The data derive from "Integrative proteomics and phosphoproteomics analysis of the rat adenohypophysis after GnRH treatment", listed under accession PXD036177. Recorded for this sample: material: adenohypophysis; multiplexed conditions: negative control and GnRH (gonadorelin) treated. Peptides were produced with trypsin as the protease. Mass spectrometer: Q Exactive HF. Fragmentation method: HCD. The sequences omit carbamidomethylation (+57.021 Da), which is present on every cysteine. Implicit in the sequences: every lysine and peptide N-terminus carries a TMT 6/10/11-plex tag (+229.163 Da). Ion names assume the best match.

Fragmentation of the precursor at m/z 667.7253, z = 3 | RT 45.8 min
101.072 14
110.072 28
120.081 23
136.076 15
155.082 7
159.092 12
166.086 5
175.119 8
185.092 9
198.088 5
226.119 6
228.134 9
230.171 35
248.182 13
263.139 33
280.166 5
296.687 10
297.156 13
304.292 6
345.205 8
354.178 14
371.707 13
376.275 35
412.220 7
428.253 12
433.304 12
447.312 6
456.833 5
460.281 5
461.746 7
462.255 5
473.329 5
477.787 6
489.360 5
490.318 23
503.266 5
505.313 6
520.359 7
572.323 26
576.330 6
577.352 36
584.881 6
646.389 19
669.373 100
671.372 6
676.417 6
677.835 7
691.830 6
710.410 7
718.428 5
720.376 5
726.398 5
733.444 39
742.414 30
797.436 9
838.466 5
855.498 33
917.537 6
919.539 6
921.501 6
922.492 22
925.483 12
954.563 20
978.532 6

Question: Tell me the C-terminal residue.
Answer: Lysine, K.

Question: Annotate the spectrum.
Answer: 733.444: y6, 577.352: y4, 230.171: intact tag, 376.275: y1, 855.498: b6, 742.414: b5, 490.318: y3, 954.563: b7, 101.072: imm Q, 433.304: y2, 428.253: int. IVQS, 676.417: y5, 919.539: y8, 671.372: b4, 460.281: b2, 838.466: b6-NH3

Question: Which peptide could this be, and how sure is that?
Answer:
  VMPNAIVQSVGVSGGK	99%

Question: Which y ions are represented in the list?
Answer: y1, y2, y3, y4, y5, y6 and y8.